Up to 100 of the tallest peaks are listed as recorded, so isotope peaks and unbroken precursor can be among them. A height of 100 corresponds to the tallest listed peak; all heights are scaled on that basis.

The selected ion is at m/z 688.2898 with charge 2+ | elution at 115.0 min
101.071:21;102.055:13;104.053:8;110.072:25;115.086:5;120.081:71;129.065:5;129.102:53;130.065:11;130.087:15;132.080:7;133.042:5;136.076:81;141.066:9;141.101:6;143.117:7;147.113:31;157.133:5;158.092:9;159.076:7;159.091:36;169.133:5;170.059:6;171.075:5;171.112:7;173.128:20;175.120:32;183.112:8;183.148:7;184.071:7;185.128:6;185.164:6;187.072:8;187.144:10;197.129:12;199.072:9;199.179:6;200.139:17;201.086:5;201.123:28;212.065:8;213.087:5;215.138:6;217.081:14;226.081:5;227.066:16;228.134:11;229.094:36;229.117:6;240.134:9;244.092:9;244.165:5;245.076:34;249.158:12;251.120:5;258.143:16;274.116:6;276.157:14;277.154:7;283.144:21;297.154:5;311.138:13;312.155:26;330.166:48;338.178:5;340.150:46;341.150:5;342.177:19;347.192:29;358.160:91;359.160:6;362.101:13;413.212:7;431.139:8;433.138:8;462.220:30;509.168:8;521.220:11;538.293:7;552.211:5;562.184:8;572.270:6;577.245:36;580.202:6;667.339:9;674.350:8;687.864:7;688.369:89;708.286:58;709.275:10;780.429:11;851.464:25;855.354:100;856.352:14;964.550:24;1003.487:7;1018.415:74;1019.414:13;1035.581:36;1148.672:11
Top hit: (fo)-DTLYFMDDAEK - 85%
Theoretical neutral mass: 1374.5649 Da
Precursor mass error: +0.1 ppm
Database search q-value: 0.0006
Organism: Mus musculus
Ion assignments: y7 at 855.354; b3 at 358.160; imm(Y) at 136.076; y8 at 1018.415; imm(F) at 120.081; y6 at 708.286; y1-H2O at 129.102; a3 at 330.166; b3-H2O at 340.150; y5 at 577.245; b2 at 245.076; y1 at 147.113; y4 at 462.220; y3 at 347.192; int. YF-CO at 283.144; y2-H2O at 258.143; b2-H2O at 227.066; y1-NH3 at 130.087; y7 M+1 at 856.352; y2 at 276.157; a2 at 217.081; y8 M+1 at 1019.414; imm(E) at 102.055; int. MDD at 362.101; int. YF at 311.138; int. LY-CO at 249.158; int. TL-H2O at 197.129; b4 at 521.220; int. TL-CO at 187.144; int. DA at 187.072; int. MDDA at 433.138; imm(M) at 104.053; int. DDAE at 431.139; int. FMDD at 509.168; int. LY at 277.154; int. DA-CO at 159.076; int. TL at 215.138; b3 M+1 at 359.160; int. AE at 201.086; b3-H2O M+1 at 341.150

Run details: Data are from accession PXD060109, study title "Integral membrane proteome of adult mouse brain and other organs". Taxonomy: Mus musculus. Experimental condition: genotype: wild type; material: kidney; extract: integral membrane fraction (carbonate-extracted); time: adult. Enzyme: trypsin.